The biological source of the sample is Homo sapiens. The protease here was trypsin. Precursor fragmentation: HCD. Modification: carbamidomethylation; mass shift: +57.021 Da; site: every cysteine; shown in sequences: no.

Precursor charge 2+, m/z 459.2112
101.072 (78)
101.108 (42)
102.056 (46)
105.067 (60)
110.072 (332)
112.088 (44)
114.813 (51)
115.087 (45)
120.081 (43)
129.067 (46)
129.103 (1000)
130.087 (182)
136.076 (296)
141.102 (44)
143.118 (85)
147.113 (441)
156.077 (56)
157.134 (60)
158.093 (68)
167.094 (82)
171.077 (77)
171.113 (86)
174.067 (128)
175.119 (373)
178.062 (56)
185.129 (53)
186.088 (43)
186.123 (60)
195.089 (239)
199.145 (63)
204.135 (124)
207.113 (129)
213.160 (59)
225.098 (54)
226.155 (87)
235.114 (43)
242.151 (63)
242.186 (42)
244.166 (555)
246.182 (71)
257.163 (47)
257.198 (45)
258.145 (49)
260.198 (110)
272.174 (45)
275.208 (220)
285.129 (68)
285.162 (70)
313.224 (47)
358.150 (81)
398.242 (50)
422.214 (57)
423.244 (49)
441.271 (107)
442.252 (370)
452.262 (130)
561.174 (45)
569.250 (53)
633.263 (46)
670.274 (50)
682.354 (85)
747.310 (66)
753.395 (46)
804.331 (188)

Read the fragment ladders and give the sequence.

The neutral mass calculated from the precursor m/z 459.2112 and charge 2+ is 916.408 Da.

The y ladder begins at 19.018 (water plus a proton) and is read from the C-terminus:
y1 147.113: +128.095 = K
y2 244.166: +97.053 = P
y ion 633.263: +389.097 = a gap of unknown composition
y ion 747.310: +114.047 = N
y ion 804.331: +57.021 = G
From the final y ion to the full peptide (MH+): 113.08 = L/I

What the steps support is LGN[389.097 Da]PK; they leave the rest open. L is written for L/I.

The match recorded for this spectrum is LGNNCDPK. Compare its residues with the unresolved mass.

The gap of 389.097 is NC(+57.02)D, calculated 389.101.
Its calculated mass is 916.407 Da, and the precursor gives 916.408.

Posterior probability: 99%
Matched peaks: {"Imm-K": 101.108, "y1-H2O": 129.103, "y1-NH3": 130.087, "a2": 143.118, "y1": 147.113, "b2": 171.113, "y2-H2O": 226.155, "y2": 244.166, "a3": 257.163, "y5": 633.263, "y6": 747.310, "y7": 804.331}